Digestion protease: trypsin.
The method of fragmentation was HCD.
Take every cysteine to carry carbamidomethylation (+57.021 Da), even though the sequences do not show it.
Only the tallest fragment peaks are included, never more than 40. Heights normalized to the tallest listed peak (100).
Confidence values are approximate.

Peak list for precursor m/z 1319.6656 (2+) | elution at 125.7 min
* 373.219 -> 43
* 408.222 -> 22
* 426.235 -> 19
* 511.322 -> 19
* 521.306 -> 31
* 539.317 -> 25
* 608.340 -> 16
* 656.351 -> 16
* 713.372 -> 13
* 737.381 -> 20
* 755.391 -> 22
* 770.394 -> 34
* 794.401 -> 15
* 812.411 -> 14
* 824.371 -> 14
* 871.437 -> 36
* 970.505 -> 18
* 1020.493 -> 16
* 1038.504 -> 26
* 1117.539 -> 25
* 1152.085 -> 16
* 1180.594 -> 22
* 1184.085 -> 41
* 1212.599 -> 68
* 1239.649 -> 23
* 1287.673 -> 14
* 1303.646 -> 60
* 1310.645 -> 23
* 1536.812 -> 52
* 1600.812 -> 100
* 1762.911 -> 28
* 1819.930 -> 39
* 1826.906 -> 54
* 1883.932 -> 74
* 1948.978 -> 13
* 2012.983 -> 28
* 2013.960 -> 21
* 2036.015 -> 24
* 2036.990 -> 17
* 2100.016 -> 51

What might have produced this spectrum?
- LTGPGLSEGPEPSISVM(ox)VTGGPWPTR [0.99]

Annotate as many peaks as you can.
m/z 373.219: y3
m/z 408.222: b5-H2O
m/z 426.235: b5
m/z 511.322: a6
m/z 521.306: b6-H2O
m/z 539.317: b6
m/z 608.340: b7-H2O
m/z 656.351: y5
m/z 713.372: y6
m/z 737.381: b8-H2O
m/z 755.391: b8
m/z 770.394: y7
m/z 794.401: b9-H2O
m/z 812.411: b9
m/z 871.437: y8
m/z 970.505: y9
m/z 1020.493: b11-H2O
m/z 1038.504: b11
m/z 1117.539: y10
m/z 1152.085: y23-CH4SO++
m/z 1180.594: y24-CH4SO++
m/z 1184.085: y23++
m/z 1212.599: y24++
m/z 1239.649: y12-CH4SO
m/z 1303.646: y12
m/z 1310.645: parent-H2O++
m/z 1536.812: y15-CH4SO
m/z 1600.812: y15
m/z 1762.911: y17-CH4SO
m/z 1819.930: y18-CH4SO
m/z 1826.906: y17
m/z 1883.932: y18
m/z 1948.978: y19-CH4SO
m/z 2012.983: y19
m/z 2036.015: y20-CH4SO
m/z 2100.016: y20